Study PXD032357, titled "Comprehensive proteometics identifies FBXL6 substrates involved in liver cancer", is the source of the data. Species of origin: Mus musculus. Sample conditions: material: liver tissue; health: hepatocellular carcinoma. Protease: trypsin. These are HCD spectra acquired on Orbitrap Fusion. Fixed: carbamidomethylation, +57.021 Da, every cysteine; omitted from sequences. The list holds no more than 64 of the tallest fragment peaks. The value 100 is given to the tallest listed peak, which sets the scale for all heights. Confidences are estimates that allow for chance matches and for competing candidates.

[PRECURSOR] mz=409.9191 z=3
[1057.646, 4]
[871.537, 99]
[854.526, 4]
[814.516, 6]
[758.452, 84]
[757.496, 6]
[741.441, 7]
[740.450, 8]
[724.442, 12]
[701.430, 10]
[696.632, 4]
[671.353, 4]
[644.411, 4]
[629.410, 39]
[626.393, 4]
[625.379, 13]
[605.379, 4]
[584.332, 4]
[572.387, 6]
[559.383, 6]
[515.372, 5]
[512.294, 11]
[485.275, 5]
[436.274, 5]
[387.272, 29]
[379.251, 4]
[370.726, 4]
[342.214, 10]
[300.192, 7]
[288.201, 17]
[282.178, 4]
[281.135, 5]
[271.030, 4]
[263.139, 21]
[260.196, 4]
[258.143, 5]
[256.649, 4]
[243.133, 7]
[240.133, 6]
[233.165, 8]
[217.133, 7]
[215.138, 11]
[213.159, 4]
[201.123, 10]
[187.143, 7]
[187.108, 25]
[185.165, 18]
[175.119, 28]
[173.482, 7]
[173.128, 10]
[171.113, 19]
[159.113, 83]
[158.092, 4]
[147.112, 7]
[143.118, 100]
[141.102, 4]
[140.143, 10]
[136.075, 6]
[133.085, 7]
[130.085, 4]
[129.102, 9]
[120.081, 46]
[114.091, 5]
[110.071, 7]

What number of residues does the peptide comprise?
The peptide has 10 residues.

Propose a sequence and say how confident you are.
#1 AVSVIEK(gg)VLR (99%)

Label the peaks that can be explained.
  143.118 a2+
  158.092 y1-NH3+
  159.113 internal VS-CO
  171.113 b2+
  175.119 y1+
  185.165 internal VI-CO
  187.108 internal VS
  213.159 internal VI
  215.138 internal IE-CO
  240.133 b3-H2O+
  243.133 internal IE
  258.143 b3+
  288.201 y2+
  300.192 internal SVI
  342.214 internal K(gg)V
  370.726 y5-H2O++
  387.272 y3+
  436.274 y6++
  485.275 internal IEK(gg)
  629.410 y4+
  740.450 y5-H2O+
  758.452 y5+
  871.537 y6+
  1057.646 y8+

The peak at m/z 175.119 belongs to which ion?
Peak m/z 175.119 -> y1+: the last residue (R), charge 1+.

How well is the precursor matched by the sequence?
The calculated value is m/z 409.9188, and the resulting error is +0.7 ppm.

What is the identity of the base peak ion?
The signal at m/z 143.118 is annotated a2+: the first 2 residues (AV), charge 1+, minus CO.

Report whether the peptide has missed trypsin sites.
No.